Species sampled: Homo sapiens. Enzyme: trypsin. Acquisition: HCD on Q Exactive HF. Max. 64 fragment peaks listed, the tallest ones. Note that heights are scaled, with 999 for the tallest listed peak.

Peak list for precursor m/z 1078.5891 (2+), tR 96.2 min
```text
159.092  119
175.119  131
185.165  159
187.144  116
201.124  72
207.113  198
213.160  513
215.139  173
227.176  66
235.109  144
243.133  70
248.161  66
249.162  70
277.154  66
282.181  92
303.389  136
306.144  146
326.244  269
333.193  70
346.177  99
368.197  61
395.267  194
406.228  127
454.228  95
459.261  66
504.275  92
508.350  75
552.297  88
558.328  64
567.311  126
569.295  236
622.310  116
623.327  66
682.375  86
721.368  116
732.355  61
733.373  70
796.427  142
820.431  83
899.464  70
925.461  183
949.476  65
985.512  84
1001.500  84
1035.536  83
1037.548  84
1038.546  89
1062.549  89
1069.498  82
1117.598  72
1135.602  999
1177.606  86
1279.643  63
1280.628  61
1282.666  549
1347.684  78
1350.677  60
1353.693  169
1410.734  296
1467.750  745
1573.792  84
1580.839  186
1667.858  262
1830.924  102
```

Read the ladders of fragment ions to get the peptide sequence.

Given a precursor m/z of 1078.5891 and a charge of 2+, the neutral mass equals 2155.164 Da.

y series, read from the C-terminus, starting from water plus a proton (19.018):
y2 248.161: +229.143 = possibly K + T (order not shown)
y4 406.228: +158.067 = possibly A + S, or G + T (order not shown)
y5 569.295: +163.067 = Y
y6 682.375: +113.080 = L/I
y7 796.427: +114.052 = N
y8 925.461: +129.034 = E
y9 1038.546: +113.085 = L/I
y10 1135.602: +97.056 = P
y11 1282.666: +147.064 = F
y12 1353.693: +71.027 = A
y13 1410.734: +57.041 = G
y14 1467.750: +57.016 = G
y15 1580.839: +113.089 = L/I
y16 1667.858: +87.019 = S
y17 1830.924: +163.066 = Y
Beyond the last y ion, up to the whole peptide (MH+): 325.25 = a gap, not read here

b series, N-terminal end first, starting from the mass of a proton (1.007):
b2 213.160: +212.153 = possibly L/I + V (order not shown)
b3 326.244: +113.084 = L/I

Putting the steps together: [gap 212.153]LYSLGGAFPLENLY[gap 158.067][gap 229.143]. This is not a full sequence. L stands for leucine or isoleucine, which have the same mass.

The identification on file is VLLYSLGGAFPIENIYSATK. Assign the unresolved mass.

The gap of 212.153 is VL, calculated 212.152.
The gap of 158.067 is SA, calculated 158.069.
The gap of 229.143 is TK, calculated 229.143.
The peptide's calculated mass is 2155.157 Da.

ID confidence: almost certain
Annotation: 248.16: y2 | 406.23: y4 | 569.30: y5 | 682.38: y6 | 796.43: y7 | 925.46: y8 | 1038.55: y9 | 1135.60: y10 | 1282.67: y11 | 1353.69: y12 | 1410.73: y13 | 1467.75: y14 | 1580.84: y15 | 1667.86: y16 | 1830.92: y17 | 213.16: b2 | 326.24: b3 | 1117.60: y10-H2O | 558.33: b5-H2O | 185.17: a2 | 201.12: int(SL) | 215.14: int(IE-CO) | 227.18: int(LL) | 243.13: int(IE) | 249.16: int(LY-CO) | 277.15: int(LY) | 454.23: int(PIEN) | 567.31: int(PIENI)